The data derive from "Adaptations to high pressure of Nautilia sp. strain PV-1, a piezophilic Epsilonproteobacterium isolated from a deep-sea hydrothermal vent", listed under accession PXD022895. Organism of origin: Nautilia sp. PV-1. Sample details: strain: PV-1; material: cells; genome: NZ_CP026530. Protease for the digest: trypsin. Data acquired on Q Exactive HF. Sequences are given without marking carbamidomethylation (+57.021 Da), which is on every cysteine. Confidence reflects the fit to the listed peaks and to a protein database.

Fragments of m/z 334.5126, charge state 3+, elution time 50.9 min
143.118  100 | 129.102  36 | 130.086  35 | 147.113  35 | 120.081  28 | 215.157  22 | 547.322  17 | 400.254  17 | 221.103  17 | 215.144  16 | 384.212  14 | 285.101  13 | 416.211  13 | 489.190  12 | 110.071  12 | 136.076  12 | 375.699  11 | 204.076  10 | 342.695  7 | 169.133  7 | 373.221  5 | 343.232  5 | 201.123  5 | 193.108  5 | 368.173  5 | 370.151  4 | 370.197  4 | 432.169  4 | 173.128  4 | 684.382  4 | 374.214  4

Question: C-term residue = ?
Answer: That is lysine (K).

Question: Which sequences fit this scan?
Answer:
1. GIM(ox)HFGPVK - 99%

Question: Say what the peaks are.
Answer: {"110.07": "Imm-H", "120.08": "Imm-F", "129.10": "y_1-H2O", "130.09": "y_1-NH3", "143.12": "a_2", "147.11": "y_1", "285.10": "M(ox)H internal", "342.70": "y_6++", "343.23": "y_3", "384.21": "y_7-CH4SO++", "400.25": "y_4", "416.21": "y_7++", "432.17": "M(ox)HF internal", "489.19": "M(ox)HFG internal", "547.32": "y_5", "684.38": "y_6"}

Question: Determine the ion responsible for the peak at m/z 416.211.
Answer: m/z 416.211, ion y_7++, the last 7 residues (MHFGPVK), charge 2+.

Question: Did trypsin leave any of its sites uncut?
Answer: Zero.

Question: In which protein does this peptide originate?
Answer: tRNA uridine 5-carboxymethylaminomethyl modification enzyme MnmG (mnmG, B9L7W7, Nautilia profundicola), residues 158 to 166.